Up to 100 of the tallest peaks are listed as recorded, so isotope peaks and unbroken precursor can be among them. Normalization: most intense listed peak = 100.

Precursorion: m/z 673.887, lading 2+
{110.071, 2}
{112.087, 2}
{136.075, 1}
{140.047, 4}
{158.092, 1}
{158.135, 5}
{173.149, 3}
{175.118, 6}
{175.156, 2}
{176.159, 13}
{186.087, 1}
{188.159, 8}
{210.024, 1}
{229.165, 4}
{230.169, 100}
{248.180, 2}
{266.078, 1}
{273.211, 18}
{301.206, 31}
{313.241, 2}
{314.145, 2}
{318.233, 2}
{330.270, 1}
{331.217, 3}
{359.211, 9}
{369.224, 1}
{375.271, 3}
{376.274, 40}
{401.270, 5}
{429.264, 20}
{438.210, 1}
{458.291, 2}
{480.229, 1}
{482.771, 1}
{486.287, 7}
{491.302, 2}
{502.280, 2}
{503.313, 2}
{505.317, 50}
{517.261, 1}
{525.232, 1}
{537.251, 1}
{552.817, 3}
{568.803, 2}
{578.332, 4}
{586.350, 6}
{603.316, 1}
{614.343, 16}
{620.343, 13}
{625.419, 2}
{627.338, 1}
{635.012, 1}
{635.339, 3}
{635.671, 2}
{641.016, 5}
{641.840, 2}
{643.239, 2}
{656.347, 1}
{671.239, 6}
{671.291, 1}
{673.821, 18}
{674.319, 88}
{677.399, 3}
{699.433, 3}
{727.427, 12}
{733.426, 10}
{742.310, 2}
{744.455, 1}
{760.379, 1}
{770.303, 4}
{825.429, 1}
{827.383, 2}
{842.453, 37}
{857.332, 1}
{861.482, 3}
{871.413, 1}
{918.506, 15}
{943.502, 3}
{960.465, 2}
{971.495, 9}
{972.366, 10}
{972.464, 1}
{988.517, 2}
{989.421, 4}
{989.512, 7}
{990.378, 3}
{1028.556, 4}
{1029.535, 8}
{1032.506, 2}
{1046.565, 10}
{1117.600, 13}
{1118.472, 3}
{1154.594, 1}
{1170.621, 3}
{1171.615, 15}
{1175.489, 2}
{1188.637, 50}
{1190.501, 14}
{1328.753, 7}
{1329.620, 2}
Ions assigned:
376.274	y1 +K(+229.16)
505.317	y2 +E
620.343	y3 +D
733.426	y4 +L
861.482	y5 +Q
918.506	y6 +G
1046.565	y7 +Q
301.206	b1 +(+229.16)-A
429.264	b2 +Q
486.287	b3 +G
614.343	b4 +Q
727.427	b5 +L
842.453	b6 +D
971.495	b7 +E
603.316	y3-NH3
1028.556	y7-H2O
1029.535	y7-NH3
825.429	b6-NH3
273.211	a1
401.270	a2
458.291	a3
586.350	a4
699.433	a5
943.502	a7
158.092	QG-CO internal
186.087	QG internal
314.145	QGQ internal
230.169	whole tag
First choice: (+229.16)-AQGQLDEK(+229.16) (99%)
Bonds covered: 7 of 7
Observed mass: 1345.759 Da

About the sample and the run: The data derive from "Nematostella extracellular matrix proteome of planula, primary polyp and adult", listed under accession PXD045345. The sample material stems from Nematostella vectensis. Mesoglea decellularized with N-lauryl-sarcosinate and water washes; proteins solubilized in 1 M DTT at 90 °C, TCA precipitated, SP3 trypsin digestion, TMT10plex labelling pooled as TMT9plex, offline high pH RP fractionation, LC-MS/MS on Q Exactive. Experimental condition: material: decellularized mesoglea (extracellular matrix). Peptides were produced with trypsin as the protease. Instrument | Q Exactive.